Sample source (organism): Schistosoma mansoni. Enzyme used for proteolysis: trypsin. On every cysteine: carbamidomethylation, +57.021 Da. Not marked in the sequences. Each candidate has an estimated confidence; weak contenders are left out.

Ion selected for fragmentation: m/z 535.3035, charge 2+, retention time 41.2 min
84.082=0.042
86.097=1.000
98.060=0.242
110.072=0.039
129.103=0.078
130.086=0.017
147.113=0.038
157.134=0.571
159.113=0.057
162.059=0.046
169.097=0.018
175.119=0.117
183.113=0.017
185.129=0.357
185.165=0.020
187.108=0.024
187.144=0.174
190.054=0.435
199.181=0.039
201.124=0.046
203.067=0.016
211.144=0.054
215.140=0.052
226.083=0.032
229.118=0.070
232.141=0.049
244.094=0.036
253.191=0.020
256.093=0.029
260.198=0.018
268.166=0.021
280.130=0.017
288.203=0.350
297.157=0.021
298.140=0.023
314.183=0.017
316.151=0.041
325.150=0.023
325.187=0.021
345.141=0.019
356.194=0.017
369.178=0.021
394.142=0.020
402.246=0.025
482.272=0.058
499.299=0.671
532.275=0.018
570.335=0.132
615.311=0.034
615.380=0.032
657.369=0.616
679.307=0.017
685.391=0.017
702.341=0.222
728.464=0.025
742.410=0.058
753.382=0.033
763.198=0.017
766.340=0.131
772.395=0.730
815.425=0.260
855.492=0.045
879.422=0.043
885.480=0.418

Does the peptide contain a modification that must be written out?
No modifications to list.

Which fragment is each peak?
175.119 -> y1, 232.141 -> y2, 402.246 -> y4, 499.299 -> y5, 570.335 -> y6, 657.369 -> y7, 772.395 -> y8, 885.480 -> y9, 185.129 -> b2, 314.183 -> y3-17, 482.272 -> y5-17, 157.134 -> a2, 169.097 -> internal AP, 201.124 -> internal LD-28, 203.067 -> internal DS, 229.118 -> internal LD, 268.166 -> internal PAV, 298.140 -> internal LDS-18, 316.151 -> internal LDS, 325.187 -> internal PAVG, 86.097 -> L/I immonium

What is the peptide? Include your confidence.
ALLDSAPAVGR (firm, 99%)

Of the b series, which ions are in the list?
b2.

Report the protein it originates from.
Putative talin (G4V654), residues 1931 to 1941; the same sequence is also encoded elsewhere (other genes: 2).

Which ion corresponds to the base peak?
The annotation at m/z 86.097 is L/I immonium, which stands for the immonium ion of leucine or isoleucine.